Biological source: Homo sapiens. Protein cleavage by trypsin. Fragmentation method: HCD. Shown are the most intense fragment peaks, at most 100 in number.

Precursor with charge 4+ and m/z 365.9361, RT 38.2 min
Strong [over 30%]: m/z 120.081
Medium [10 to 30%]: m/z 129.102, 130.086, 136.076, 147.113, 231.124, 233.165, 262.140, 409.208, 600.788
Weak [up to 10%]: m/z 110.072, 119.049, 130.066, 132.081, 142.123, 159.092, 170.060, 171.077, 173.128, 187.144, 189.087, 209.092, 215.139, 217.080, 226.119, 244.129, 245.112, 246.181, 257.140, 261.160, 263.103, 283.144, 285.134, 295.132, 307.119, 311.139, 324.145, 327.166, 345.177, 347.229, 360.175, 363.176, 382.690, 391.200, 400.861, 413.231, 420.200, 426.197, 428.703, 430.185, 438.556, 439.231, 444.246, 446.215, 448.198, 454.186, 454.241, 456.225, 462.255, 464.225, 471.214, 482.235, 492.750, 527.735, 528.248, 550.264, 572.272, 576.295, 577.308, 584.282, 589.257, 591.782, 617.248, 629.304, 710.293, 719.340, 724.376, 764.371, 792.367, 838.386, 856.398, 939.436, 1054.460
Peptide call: FITDKHFYFN[+0.9840]K
Certainty: 0.99
Modified residues: deamidation on N10
Molecular formula: C72H97N15O18
Intensity explained: 73%
Protein: Heparan sulfate glucosamine 3-O-sulfotransferase 2 (HS3ST2, Q9Y278)
Organism: Homo sapiens
Peak identities: 110.072 = immonium H, 120.081 = immonium F, 129.102 = y1-18, 130.086 = y1-17, 136.076 = immonium Y, 147.113 = y1, 187.144 = int. IT-28, 189.087 = int. TD-28, 215.139 = int. IT, 217.080 = int. TD, 233.165 = a2, 244.129 = y2-18, 245.112 = y2-17, 257.140 = int. HF-28, 261.160 = b2, 262.140 = y2, 263.103 = int. FN[+0.9840], 283.144 = int. FY-28, 285.134 = int. HF, 311.139 = int. FY, 327.166 = int. TDK-18, 345.177 = int. TDK, 360.175 = y5^2, 391.200 = y3-18, 400.861 = y9^3, 409.208 = y3, 413.231 = int. KHF, 428.703 = y6^2, 438.556 = y10^3, 448.198 = int. HFY, 482.235 = int. TDKH, 492.750 = y7^2, 550.264 = y8^2, 572.272 = y4, 576.295 = int. KHFY, 591.782 = b9-17^2, 600.788 = y9^2, 719.340 = y5, 724.376 = b6-18, 856.398 = y6